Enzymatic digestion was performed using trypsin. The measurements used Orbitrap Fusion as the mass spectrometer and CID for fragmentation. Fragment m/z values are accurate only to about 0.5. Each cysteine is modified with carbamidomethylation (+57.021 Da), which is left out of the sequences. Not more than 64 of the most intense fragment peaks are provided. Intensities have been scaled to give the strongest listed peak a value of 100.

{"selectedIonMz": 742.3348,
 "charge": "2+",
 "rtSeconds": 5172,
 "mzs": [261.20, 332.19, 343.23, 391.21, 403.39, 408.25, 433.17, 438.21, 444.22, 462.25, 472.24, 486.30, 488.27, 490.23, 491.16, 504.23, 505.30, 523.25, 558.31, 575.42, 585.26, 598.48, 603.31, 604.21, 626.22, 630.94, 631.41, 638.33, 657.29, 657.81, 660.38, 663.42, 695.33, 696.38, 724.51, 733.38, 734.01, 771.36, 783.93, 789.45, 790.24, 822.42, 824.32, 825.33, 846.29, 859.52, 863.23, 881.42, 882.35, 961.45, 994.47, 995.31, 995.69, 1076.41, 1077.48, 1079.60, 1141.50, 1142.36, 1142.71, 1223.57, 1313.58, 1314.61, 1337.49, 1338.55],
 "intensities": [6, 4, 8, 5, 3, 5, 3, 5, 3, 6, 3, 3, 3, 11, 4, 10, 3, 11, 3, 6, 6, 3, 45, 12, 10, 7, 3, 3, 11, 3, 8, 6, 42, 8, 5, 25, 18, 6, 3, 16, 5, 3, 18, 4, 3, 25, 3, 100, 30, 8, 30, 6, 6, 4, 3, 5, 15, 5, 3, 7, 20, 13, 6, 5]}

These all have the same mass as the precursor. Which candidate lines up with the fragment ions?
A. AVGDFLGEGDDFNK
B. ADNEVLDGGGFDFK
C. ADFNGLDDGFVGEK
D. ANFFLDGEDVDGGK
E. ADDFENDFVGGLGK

The answer is AVGDFLGEGDDFNK, option A. How many b and y ions match? 21 for A, 1 for B, 5 for C, 3 for D and 1 for E.

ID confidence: very high, 99%
Ions assigned:
- 261.20: y2
- 408.25: y3
- 523.25: y4
- 638.33: y5
- 695.33: y6
- 824.32: y7
- 881.42: y8
- 994.47: y9
- 1141.50: y10
- 1313.58: y12
- 657.29: y12++
- 343.23: b4
- 490.23: b5
- 603.31: b6
- 660.38: b7
- 789.45: b8
- 846.29: b9
- 961.45: b10
- 1076.41: b11
- 1223.57: b12
- 1337.49: b13
- 391.21: y3-NH3
- 472.24: b5-H2O
- 585.26: b6-H2O
- 771.36: b8-H2O
- 462.25: a5
- 575.42: a6
- 733.38: precursor-H2O++
- 491.16: b5 isotope
- 604.21: b6 isotope
- 696.38: y6 isotope
- 825.33: y7 isotope
- 882.35: y8 isotope
- 995.31: y9 isotope
- 1077.48: b11 isotope
- 1142.36: y10 isotope
- 1314.61: y12 isotope
- 1338.55: b13 isotope